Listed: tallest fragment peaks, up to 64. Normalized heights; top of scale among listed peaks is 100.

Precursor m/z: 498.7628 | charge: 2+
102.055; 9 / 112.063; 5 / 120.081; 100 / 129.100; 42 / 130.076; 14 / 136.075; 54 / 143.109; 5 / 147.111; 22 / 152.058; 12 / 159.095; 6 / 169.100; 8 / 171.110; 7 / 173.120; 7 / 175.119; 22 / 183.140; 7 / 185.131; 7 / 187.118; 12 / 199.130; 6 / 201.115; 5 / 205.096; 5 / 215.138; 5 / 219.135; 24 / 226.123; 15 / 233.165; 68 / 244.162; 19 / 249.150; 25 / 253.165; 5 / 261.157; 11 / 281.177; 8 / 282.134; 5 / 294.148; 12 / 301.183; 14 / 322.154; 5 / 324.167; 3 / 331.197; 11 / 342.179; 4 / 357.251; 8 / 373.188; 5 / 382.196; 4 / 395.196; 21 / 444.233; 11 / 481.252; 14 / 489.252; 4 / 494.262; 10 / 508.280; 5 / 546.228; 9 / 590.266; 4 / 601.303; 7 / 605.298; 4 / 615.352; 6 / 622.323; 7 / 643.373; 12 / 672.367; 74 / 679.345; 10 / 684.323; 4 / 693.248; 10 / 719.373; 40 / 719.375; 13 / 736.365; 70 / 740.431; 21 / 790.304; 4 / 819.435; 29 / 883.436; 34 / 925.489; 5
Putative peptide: LFGGNITM[+15.9949]K
Match probability: 99%
PTMs: oxidation on M8
Formula: C44H73N11O13S
Calculated monoisotopic mass: 995.5110 Da
Share of listed intensity explained: 47%
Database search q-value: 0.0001
Observed mass: 995.511 Da
Peak labels:
immonium F: 120.081
y7-CH4SO: 672.367
y7: 736.365
a2: 233.165
y8: 883.436
y8-CH4SO: 819.435
y1: 147.111
y3: 395.196
y2: 294.148
y3-CH4SO: 331.197
b2: 261.157
y6: 679.345
y5: 622.323
y4: 508.280
internal GGNI: 342.179
y5-NH3: 605.298
Likely interfering peptide: SGHYTPIPAGASPLK, charge 3, m/z 499.27; its peaks: y3 357.251, b5 546.228, y7 643.373, y8 740.431

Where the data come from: Protein digestion was performed with trypsin.